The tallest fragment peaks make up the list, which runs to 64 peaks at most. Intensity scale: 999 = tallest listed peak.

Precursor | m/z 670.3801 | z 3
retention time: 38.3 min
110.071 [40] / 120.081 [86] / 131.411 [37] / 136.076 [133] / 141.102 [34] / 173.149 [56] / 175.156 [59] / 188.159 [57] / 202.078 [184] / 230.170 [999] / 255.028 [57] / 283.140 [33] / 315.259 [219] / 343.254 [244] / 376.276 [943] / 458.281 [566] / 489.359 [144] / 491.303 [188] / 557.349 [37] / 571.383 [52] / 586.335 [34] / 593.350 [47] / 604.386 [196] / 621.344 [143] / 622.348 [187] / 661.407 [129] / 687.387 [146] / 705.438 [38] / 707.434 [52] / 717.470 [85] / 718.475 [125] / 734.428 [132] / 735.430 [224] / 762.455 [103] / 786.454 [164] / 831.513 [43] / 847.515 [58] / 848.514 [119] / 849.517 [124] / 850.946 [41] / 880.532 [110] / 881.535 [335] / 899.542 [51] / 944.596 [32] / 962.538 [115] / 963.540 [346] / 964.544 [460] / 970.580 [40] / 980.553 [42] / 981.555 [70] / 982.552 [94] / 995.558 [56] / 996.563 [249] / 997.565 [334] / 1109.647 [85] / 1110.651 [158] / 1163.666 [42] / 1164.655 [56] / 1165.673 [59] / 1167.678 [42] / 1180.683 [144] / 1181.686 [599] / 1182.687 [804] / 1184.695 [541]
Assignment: [+229.1629]-ELNTVLANYGTDLK[+229.1629]
Probability: 0.98
Explained intensity: 30%; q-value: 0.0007
Peaks accounted for:
m/z 136.076: imm Y
m/z 230.170: cleaved tag
m/z 376.276: y1+
m/z 489.359: y2+
m/z 586.335: b3+
m/z 604.386: y3+
m/z 687.387: b4+
m/z 705.438: y4+
m/z 762.455: y5+
m/z 786.454: b5+
m/z 881.535: b6-H2O+
m/z 899.542: b6+
m/z 970.580: b7+

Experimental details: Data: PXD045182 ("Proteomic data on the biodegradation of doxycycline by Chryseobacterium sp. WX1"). organism=Chryseobacterium sp. P567. Sample conditions: strain: WX1; material: cells; time: 24 h; medium: doxycycline degradation medium. Digestion enzyme: trypsin. The instrument was Orbitrap Exploris 480, and the fragmentation method was HCD.